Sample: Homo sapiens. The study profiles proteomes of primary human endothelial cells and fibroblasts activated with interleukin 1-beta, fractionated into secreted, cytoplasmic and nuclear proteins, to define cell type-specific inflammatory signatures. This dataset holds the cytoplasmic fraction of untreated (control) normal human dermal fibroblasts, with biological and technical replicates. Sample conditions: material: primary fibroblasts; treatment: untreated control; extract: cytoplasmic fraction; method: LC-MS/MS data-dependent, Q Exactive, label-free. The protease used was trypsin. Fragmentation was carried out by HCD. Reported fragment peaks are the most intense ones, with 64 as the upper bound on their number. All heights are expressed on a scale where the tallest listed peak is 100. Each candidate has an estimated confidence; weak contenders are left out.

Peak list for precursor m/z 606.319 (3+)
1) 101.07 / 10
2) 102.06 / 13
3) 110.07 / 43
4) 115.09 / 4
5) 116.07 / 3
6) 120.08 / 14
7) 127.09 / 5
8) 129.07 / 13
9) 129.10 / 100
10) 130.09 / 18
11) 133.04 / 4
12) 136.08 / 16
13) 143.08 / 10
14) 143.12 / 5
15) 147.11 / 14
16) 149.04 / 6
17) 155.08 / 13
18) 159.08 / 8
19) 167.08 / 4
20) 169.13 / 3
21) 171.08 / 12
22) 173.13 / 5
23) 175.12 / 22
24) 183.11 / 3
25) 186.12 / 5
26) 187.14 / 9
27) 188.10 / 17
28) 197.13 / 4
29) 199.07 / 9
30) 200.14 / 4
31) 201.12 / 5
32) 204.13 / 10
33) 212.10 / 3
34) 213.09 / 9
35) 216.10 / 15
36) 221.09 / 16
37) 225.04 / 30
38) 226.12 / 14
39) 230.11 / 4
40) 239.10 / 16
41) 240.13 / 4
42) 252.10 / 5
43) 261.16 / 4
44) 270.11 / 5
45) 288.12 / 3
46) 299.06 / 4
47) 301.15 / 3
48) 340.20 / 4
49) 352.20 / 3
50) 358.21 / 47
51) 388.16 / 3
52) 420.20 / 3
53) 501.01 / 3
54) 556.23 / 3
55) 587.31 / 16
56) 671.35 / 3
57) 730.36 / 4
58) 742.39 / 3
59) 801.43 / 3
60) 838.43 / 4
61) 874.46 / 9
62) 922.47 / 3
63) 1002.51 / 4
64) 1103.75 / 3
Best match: NTGTEAKIQSTVTQPGGK
Confidence: good
Alternatives: none
Formula: C75H129N23O29 | Theoretical neutral mass: 1815.9327 Da | Matched intensity: 48% | Bond coverage: 8 of 17
Fragment ions:
1) 101.07 / 10 <imm Q>
2) 102.06 / 13 <imm E>
3) 110.07 / 43 <none>
4) 115.09 / 4 <none>
5) 116.07 / 3 <none>
6) 120.08 / 14 <none>
7) 127.09 / 5 <none>
8) 129.07 / 13 <none>
9) 129.10 / 100 <y1-H2O>
10) 130.09 / 18 <y1-NH3>
11) 133.04 / 4 <none>
12) 136.08 / 16 <none>
13) 143.08 / 10 <none>
14) 143.12 / 5 <none>
15) 147.11 / 14 <y1>
16) 149.04 / 6 <none>
17) 155.08 / 13 <none>
18) 159.08 / 8 <none>
19) 167.08 / 4 <none>
20) 169.13 / 3 <none>
21) 171.08 / 12 <none>
22) 173.13 / 5 <none>
23) 175.12 / 22 <none>
24) 183.11 / 3 <none>
25) 186.12 / 5 <y2-H2O>
26) 187.14 / 9 <none>
27) 188.10 / 17 <a2>
28) 197.13 / 4 <none>
29) 199.07 / 9 <b2-NH3>
30) 200.14 / 4 <none>
31) 201.12 / 5 <none>
32) 204.13 / 10 <y2>
33) 212.10 / 3 <int(PGG)>
34) 213.09 / 9 <none>
35) 216.10 / 15 <b2>
36) 221.09 / 16 <none>
37) 225.04 / 30 <none>
38) 226.12 / 14 <none>
39) 230.11 / 4 <none>
40) 239.10 / 16 <none>
41) 240.13 / 4 <none>
42) 252.10 / 5 <none>
43) 261.16 / 4 <y3>
44) 270.11 / 5 <int(GTE-H2O)>
45) 288.12 / 3 <int(GTE)>
46) 299.06 / 4 <none>
47) 301.15 / 3 <none>
48) 340.20 / 4 <y4-H2O>
49) 352.20 / 3 <none>
50) 358.21 / 47 <y4>
51) 388.16 / 3 <none>
52) 420.20 / 3 <none>
53) 501.01 / 3 <none>
54) 556.23 / 3 <b6-H2O>
55) 587.31 / 16 <y6>
56) 671.35 / 3 <none>
57) 730.36 / 4 <b14(2+)>
58) 742.39 / 3 <none>
59) 801.43 / 3 <y16(2+)>
60) 838.43 / 4 <none>
61) 874.46 / 9 <y9>
62) 922.47 / 3 <none>
63) 1002.51 / 4 <y10>
64) 1103.75 / 3 <none>